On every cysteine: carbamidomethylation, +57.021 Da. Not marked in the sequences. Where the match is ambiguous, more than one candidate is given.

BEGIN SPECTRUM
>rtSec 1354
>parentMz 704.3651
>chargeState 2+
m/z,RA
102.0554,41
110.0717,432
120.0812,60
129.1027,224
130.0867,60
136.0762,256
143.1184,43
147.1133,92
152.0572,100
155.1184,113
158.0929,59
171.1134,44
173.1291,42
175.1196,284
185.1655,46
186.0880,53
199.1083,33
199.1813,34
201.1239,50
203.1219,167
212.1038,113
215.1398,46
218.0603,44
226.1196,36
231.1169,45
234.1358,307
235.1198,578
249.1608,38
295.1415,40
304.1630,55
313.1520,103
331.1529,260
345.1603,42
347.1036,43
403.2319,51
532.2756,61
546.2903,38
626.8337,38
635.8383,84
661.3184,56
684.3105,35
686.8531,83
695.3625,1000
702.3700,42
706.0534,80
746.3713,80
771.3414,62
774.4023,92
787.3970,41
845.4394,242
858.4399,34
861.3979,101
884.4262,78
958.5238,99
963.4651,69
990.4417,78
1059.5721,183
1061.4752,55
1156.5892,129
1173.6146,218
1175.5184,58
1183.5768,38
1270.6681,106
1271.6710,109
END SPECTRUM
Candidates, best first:
1. HPNTIALEEVER, very high, 99%
PTMs: none
Calculated mass: 1406.7154 Da
Intensity explained: 60%
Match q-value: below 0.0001
Observed mass: 1406.716 Da
Stretches of unproven order: none
Matched peaks: 695.3625 (p-H2O²⁺), 235.1198 (b2), 110.0717 (Imm-H), 175.1196 (y1), 331.1529 (b3-H2O), 845.4394 (y7), 1173.6146 (y10), 1059.5721 (y9), 1156.5892 (y10-NH3), 212.1038 (int(PN)), 1271.6710 (y11+i), 1270.6681 (y11), 313.1520 (int(PNT)), 958.5238 (y8), 774.4023 (y6), 635.8383 (y11²⁺), 532.2756 (y4), 158.0929 (y1-NH3), 661.3184 (y5), 304.1630 (y2), 403.2319 (y3), 215.1398 (int(TI)), 102.0554 (Imm-E), 295.1415 (int(PNT-H2O)), 626.8337 (y11-H2O²⁺)

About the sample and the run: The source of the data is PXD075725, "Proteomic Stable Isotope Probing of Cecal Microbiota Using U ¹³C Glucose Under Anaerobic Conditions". Proteolytic enzyme: trypsin. Measured on Orbitrap Fusion Lumos (HCD).